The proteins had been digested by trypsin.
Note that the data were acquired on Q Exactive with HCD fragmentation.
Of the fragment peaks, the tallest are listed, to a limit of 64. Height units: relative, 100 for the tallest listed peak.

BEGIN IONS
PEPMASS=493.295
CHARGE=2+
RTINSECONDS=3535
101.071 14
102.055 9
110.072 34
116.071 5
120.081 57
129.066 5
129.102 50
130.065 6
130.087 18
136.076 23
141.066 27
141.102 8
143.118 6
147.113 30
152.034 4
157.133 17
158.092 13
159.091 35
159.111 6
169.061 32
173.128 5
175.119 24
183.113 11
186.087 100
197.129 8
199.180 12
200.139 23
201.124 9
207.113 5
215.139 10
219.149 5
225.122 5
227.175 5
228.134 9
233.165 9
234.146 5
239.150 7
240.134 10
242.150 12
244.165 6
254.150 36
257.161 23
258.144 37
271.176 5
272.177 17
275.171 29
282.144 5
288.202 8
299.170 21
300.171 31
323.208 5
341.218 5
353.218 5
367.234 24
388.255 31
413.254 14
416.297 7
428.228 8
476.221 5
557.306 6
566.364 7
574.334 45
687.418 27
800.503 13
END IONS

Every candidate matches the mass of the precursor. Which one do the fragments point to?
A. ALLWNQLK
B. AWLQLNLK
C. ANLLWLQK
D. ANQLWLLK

It's C: ANLLWLQK. b and y ions that find a matching peak: 2 for A, 2 for B, 8 for C and 3 for D.

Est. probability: 99%
Peak labels: 101.071: imm Q, 129.102: y1-H2O, 130.087: y1-NH3, 147.113: y1, 158.092: a2, 159.091: imm W, 169.061: b2-NH3, 186.087: b2, 199.180: int LL-CO, 200.139: int NL-CO, 227.175: int LL, 228.134: int NL, 242.150: int LQ, 257.161: y2-H2O, 258.144: y2-NH3, 271.176: a3, 272.177: int LW-CO, 275.171: y2, 282.144: b3-NH3, 299.170: b3, 300.171: int LW, 341.218: int NLL, 388.255: y3, 413.254: int LLW, 428.228: int WLQ, 557.306: y4-NH3, 574.334: y4, 687.418: y5, 800.503: y6